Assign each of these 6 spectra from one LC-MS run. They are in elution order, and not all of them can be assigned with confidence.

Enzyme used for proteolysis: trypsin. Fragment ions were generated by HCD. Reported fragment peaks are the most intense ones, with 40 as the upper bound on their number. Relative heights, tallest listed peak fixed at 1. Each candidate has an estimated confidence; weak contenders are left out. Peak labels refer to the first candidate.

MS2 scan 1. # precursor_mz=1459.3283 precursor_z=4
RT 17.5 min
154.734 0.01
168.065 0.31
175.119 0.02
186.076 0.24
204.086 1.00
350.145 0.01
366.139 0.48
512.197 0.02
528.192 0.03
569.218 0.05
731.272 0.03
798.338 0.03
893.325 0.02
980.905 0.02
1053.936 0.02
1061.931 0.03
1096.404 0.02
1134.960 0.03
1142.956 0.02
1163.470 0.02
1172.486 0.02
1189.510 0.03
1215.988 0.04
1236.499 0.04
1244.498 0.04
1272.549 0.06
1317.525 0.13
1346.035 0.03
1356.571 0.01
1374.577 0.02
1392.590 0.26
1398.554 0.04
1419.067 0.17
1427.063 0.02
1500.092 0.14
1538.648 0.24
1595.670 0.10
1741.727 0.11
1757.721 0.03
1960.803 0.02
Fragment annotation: nothing assigned
Sequence: unidentified
Measured neutral mass: 5833.284 Da

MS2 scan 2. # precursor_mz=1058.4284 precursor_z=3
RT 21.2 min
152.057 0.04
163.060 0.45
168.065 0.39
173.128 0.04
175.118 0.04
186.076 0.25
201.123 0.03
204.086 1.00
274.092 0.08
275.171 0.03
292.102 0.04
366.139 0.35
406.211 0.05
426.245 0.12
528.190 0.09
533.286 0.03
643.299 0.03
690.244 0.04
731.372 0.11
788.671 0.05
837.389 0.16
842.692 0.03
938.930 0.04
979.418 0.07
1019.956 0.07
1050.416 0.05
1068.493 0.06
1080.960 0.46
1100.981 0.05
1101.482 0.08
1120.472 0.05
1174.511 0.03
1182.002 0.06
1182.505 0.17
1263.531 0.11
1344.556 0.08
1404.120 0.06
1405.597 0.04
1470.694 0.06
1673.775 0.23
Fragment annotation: nothing assigned
Sequence: not identified
Measured neutral mass: 3172.263 Da

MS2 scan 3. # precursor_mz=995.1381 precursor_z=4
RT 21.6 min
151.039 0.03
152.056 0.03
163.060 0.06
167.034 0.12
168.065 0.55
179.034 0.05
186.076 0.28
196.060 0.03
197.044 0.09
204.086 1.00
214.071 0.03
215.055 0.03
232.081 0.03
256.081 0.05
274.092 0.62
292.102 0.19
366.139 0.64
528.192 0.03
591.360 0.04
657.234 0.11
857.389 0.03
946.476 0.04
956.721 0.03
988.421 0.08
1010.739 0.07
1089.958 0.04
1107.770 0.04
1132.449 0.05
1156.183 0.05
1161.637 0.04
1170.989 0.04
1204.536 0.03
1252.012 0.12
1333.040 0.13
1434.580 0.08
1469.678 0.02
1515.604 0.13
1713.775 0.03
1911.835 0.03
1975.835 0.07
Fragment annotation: nothing assigned
Sequence: unknown
Measured neutral mass: 3976.523 Da

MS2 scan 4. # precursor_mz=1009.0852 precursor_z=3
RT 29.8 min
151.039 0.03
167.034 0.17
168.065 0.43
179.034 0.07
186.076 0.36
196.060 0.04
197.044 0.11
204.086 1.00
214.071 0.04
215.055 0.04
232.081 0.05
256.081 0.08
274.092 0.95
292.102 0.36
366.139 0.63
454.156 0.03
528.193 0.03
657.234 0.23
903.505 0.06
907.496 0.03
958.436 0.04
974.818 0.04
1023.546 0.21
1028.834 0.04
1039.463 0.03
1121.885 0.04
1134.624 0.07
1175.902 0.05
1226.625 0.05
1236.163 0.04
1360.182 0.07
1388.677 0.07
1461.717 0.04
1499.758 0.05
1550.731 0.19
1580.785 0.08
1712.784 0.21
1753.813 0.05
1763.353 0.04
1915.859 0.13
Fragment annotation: nothing assigned
Sequence: no confident match
Measured neutral mass: 3024.234 Da

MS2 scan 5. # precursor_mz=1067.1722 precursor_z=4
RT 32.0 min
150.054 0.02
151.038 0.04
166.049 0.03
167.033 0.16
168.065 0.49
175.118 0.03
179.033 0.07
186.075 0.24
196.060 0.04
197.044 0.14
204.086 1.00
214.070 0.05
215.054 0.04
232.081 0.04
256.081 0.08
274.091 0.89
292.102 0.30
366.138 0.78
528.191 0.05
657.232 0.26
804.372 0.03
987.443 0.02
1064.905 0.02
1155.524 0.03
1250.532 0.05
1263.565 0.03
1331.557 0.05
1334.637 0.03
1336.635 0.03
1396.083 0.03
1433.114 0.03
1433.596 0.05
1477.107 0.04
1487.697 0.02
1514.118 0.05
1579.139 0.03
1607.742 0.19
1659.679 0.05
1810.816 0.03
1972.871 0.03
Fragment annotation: nothing assigned
Sequence: unassigned
Measured neutral mass: 4264.660 Da

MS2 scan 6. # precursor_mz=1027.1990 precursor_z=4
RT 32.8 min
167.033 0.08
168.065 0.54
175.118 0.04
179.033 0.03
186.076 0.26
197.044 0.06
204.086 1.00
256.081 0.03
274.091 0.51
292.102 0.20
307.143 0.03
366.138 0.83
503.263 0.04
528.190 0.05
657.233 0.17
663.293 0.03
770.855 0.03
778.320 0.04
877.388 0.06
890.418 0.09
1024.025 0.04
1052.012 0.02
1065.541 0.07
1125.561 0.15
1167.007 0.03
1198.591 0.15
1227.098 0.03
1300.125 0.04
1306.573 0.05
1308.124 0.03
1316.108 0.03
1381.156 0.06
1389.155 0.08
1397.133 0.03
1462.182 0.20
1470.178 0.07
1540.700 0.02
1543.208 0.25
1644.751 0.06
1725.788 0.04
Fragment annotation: nothing assigned
Sequence: no confident match
Measured neutral mass: 4104.767 Da